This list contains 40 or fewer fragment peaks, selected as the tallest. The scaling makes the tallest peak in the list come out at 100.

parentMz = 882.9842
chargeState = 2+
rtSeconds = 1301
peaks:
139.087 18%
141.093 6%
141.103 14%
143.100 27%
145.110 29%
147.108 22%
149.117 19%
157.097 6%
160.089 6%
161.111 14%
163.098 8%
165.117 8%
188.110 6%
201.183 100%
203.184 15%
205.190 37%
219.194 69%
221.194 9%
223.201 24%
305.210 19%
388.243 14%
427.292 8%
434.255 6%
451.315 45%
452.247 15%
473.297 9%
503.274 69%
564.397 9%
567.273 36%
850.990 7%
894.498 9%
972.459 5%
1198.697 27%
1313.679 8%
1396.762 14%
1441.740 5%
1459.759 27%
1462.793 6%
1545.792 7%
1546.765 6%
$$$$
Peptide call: [+304.2054]-M[+15.9949]DPTTTSFLK[+304.2054]
Conf.: 90%
Calculated mass: 1763.9589 Da | Mass error: -2.9 ppm | Backbone bonds with an ion: 4 of 9 | Protein: Protein NDRG2 (A0A3Q1EL78) | Location: 276-285 | Organism: Acanthochromis polyacanthus | Neutral mass: 1763.954 Da
Fragment ions: 451.315 (y1) | 564.397 (y2) | 1198.697 (y8) | 452.247 (b1) | 567.273 (b2) | 503.274 (b2-CH4SO) | 305.210 (intact tag)

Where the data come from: The sample was obtained from Acanthochromis polyacanthus. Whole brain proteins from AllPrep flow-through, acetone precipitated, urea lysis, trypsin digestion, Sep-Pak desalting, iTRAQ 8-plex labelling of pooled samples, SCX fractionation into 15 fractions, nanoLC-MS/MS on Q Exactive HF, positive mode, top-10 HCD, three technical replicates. The sample: material: whole brain; time: juvenile, 5 weeks old; extract: protein, tryptic peptides, SCX fractionated; mixed channels: control and elevated CO2 (short-term, long-term, inter-generational) for sensitive and tolerant parental phenotypes. The sample was digested using trypsin. Instrument: Q Exactive HF.